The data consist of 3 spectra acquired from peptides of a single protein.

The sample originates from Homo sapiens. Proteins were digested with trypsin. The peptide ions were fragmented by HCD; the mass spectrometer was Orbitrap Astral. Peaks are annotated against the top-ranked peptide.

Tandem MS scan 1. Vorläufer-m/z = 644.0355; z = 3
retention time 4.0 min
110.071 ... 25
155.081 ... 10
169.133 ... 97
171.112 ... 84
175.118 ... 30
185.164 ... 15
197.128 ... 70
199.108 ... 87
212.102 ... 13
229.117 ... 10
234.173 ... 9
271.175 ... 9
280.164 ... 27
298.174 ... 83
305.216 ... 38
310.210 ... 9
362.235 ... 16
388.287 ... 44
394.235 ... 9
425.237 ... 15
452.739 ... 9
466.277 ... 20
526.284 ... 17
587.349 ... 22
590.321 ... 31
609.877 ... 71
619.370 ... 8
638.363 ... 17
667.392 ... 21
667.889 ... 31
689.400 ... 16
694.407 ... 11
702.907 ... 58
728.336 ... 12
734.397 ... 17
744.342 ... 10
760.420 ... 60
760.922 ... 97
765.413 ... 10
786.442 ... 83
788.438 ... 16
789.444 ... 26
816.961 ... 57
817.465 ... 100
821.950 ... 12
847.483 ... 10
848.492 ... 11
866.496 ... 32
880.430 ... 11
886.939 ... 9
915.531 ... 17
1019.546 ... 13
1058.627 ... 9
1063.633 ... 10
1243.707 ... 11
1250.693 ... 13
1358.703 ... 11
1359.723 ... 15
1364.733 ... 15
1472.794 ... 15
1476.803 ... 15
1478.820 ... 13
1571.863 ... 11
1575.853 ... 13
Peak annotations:
- 169.133: internal PV-CO
- 171.112: a2
- 175.118: y1
- 197.128: internal PV
- 199.108: b2
- 229.117: internal ID
- 271.175: y2-NH3
- 280.164: b3-H2O
- 298.174: b3
- 310.210: internal PVI
- 425.237: internal PVID
- 526.284: b5
- 590.321: y5
- 609.877: y8++
- 619.370: internal ADK[TMTpro]
- 638.363: precursor-NH3+++
- 667.392: y9++
- 667.889: y9++ 13C
- 702.907: y10++
- 734.397: internal DADK[TMTpro]
- 760.420: y11++
- 760.922: y11++ 13C
- 786.442: y7
- 816.961: y12++
- 817.465: y12++ 13C
- 821.950: b13++
- 866.496: y13++
Peptide call: TPVIDADK[TMTpro]PVSSQLR
Estimated probability: 0.99

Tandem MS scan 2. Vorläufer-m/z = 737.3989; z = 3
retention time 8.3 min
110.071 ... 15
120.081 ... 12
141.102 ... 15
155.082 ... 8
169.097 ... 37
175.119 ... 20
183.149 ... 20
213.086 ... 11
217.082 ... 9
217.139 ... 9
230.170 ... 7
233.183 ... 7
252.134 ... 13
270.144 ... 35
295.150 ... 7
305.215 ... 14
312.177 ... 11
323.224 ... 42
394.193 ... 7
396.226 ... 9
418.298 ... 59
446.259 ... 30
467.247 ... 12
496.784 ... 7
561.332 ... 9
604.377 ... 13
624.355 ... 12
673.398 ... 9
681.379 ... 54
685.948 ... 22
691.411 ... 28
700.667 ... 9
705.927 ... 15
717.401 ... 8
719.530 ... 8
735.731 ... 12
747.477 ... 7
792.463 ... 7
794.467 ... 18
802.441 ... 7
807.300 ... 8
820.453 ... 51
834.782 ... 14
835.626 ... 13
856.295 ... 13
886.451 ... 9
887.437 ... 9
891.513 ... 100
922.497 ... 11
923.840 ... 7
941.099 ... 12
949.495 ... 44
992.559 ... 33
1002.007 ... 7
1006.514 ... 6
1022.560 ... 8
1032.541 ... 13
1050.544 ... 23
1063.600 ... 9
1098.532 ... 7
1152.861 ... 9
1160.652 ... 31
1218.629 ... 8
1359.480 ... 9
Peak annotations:
- 110.071: immonium H
- 141.102: internal PA-CO
- 169.097: internal PA
- 175.119: y1
- 217.082: internal SE
- 252.134: internal TPA-H2O
- 270.144: internal TPA
- 295.150: y2-NH3
- 305.215: cleaved tag
- 312.177: y2
- 396.226: internal PIGQ
- 418.298: b1
- 446.259: y8++
- 496.784: y9++
- 604.377: b2
- 624.355: y5
- 673.398: b3-H2O
- 681.379: y6
- 691.411: b3
- 794.467: y7
- 802.441: b4-H2O
- 820.453: b4
- 891.513: y8
- 949.495: b5
- 992.559: y9
- 1032.541: b6-H2O
- 1050.544: b6
- 1063.600: y10
- 1160.652: y11
- 1218.629: b8
Peptide call: [TMTpro]-LWSEETPATPIGQAIHR
Estimated probability: 0.99

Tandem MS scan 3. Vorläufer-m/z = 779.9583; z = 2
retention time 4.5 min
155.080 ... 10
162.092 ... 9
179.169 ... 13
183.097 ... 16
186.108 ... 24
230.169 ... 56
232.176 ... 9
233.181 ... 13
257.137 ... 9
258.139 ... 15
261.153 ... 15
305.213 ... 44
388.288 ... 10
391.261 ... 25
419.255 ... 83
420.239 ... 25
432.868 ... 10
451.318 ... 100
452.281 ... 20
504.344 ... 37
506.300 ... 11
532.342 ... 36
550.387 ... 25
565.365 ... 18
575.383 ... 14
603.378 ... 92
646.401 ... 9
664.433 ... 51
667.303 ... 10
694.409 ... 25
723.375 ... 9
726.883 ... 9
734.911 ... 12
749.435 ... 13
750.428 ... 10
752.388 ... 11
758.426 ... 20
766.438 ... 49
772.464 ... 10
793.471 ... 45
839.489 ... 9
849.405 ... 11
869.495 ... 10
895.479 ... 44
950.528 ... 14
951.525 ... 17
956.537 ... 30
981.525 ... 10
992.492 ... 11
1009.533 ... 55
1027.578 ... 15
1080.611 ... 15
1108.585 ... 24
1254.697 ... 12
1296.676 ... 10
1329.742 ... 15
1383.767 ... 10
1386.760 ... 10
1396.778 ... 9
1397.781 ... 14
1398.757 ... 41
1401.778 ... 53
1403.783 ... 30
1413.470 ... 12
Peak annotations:
- 305.213: cleaved tag
- 391.261: a1
- 419.255: b1
- 451.318: y1
- 504.344: a2
- 532.342: b2
- 550.387: y2
- 575.383: a3
- 603.378: b3
- 664.433: y3
- 766.438: b4
- 793.471: y4
- 895.479: b5
- 956.537: y5
- 981.525: a6
- 992.492: b6-NH3
- 1009.533: b6
- 1027.578: y6
- 1108.585: b7
Peptide call: [TMTpro]-NLAYENVK[TMTpro]
Estimated probability: 0.99

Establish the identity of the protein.
Cytoplasmic dynein 1 heavy chain 1 (DYNC1H1, Q14204).